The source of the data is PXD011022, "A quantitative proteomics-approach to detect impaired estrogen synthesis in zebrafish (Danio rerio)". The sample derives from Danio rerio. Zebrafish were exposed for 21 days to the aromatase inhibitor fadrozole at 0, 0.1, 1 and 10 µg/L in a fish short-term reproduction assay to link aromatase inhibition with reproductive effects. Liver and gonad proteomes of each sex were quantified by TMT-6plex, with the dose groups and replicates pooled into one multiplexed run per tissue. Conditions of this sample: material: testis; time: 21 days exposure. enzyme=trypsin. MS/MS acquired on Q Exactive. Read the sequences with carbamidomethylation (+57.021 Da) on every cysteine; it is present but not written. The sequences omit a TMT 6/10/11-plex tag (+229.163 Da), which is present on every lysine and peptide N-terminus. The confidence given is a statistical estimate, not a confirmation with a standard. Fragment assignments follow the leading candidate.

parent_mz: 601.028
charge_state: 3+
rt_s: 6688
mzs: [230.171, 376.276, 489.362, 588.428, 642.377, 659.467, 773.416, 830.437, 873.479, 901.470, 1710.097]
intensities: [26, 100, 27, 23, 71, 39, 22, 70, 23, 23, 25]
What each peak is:
- y1 +K, 376.276
- y2 +L, 489.362
- y3 +V, 588.428
- y4 +A, 659.467
- b4, 642.377
- b5 +M, 773.416
- b6 +G, 830.437
- b7 +A, 901.470
- a7, 873.479
- tag ion, 230.171
Peptide matches:
#1 QGNLMGALQAVLK - 0.99
Elemental formula: C74[13C]8H143N19[15N]2O21S; Bonds covered: 8 of 12; Species: Danio rerio